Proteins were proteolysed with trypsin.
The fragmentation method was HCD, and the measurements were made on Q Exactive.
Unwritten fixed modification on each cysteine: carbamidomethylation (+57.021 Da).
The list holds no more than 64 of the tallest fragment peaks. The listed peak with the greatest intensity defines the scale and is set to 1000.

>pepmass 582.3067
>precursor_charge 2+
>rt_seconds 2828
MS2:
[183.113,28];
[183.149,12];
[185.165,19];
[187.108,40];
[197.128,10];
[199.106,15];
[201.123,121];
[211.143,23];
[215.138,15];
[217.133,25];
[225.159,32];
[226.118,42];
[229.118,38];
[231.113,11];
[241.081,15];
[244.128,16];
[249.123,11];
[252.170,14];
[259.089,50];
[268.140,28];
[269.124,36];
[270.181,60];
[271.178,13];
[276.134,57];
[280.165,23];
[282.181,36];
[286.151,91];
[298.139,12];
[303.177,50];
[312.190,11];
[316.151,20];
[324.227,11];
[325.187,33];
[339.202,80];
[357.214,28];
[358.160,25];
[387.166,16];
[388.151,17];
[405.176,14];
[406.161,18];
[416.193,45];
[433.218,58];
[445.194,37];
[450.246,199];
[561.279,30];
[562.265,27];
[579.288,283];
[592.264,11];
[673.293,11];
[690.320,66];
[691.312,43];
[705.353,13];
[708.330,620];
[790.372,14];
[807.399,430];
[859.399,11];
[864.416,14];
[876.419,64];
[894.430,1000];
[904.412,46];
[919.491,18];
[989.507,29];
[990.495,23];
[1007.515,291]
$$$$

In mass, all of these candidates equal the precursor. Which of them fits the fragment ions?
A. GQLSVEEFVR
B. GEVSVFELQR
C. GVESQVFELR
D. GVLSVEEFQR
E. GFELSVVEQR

Candidate D.

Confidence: almost certain
Ion assignments:
303.177	y2
450.246	y3
579.288	y4
708.330	y5
807.399	y6
894.430	y7
1007.515	y8
270.181	b3
357.214	b4
286.151	y2-NH3
433.218	y3-NH3
561.279	y4-H2O
562.265	y4-NH3
690.320	y5-H2O
790.372	y6-NH3
876.419	y7-H2O
990.495	y8-NH3
252.170	b3-H2O
339.202	b4-H2O
183.113	LS-H2O internal
187.108	SV internal
201.123	LS internal
229.118	VE internal
276.134	FQ internal
298.139	SVE-H2O internal
316.151	SVE internal
358.160	VEE internal
387.166	EFQ-H2O internal
388.151	EEF-H2O internal
405.176	EFQ internal
406.161	EEF internal
445.194	SVEE internal